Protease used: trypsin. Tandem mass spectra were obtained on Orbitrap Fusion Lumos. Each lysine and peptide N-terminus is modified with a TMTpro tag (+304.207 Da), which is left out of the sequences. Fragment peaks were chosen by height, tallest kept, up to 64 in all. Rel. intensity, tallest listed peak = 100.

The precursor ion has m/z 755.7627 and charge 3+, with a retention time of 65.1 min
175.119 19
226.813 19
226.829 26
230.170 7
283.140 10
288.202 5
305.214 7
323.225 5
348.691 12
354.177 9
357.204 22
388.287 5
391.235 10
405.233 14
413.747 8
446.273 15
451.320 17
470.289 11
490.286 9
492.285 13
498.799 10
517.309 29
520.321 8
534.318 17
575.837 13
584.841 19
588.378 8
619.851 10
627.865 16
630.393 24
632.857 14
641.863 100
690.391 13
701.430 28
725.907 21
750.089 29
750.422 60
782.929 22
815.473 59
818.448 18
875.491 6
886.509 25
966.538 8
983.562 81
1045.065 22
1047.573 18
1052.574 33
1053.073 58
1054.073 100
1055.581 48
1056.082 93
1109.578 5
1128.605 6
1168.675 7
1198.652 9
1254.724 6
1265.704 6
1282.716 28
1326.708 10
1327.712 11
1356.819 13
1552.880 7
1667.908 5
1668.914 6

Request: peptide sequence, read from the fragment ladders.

Precursor: m/z 755.7627; charge: 3+; neutral mass: 2264.266 Da.

The y series goes from the C-terminus, and its starting value is water plus a proton (19.018):
y1 175.119: +156.101 = R
y2 288.202: +113.083 = L/I
y4 446.273: +158.071 = a gap consistent with A + S, or G + T
y5 517.309: +71.036 = A
y6 630.393: +113.084 = L/I
y7 701.430: +71.037 = A
y8 815.473: +114.043 = N
y9 886.509: +71.036 = A
y10 983.562: +97.053 = P
y12 1198.652: +215.090 = a gap consistent with N + T, or Q + S
y? 1326.708: +128.056 = a gap consistent with Q, or A + G
y? 1552.880: +226.172 = maybe L/I + L/I
y? 1667.908: +115.028 = D
MH+ exceeds the last y ion by 597.37, corresponding to a gap consistent with H + R, after taking off the terminal +304.21

Reading from the N-terminal end, the b series starts at a proton (1.007):
b? 1168.675: +1167.668 = a stretch that the mass alone does not identify
b? 1282.716: +114.041 = N

Across the two ladders, b 1168.675 to the complement of y 1198.652: 101.05 = T

Putting the steps together: [597.37]D[226.172][128.056]TNPANALA[158.071]LR. This is not a full sequence. Read L as L or I.

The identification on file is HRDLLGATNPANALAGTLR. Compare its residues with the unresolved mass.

(+304.21)-HR accounts for the 597.37 gap (calc. 597.367).
LL accounts for the 226.172 gap (calc. 226.168).
GA accounts for the 128.056 gap (calc. 128.059).
GT accounts for the 158.071 gap (calc. 158.069).
Peptide mass: 2264.267 Da (calculated).

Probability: 99%
Fragment matches:
175.12	y1+
283.14	int NPA
288.20	y2+
305.21	whole tag
348.69	b3-NH3++
354.18	int PANA
357.20	b3++
405.23	b4-NH3++
413.75	b4++
446.27	y4+
470.29	b5++
490.29	b6-NH3++
492.29	y10++
498.80	b6++
517.31	y5+
534.32	b7++
575.84	b8-H2O++
584.84	b8++
630.39	y6+
632.86	b9-H2O++
641.86	b9++
690.39	b10++
701.43	y7+
725.91	b11++
750.09	p-NH3+++
750.42	p-NH3+++ iso1
782.93	b12++
815.47	y8+
818.45	b13++
886.51	y9+
966.54	y10-NH3+
983.56	y10+
1168.68	b8+
1198.65	y12+
1254.72	a9+
1282.72	b9+
1326.71	y14+
1327.71	y14+ iso1
1552.88	y16+
1667.91	y17+
1668.91	y17+ iso1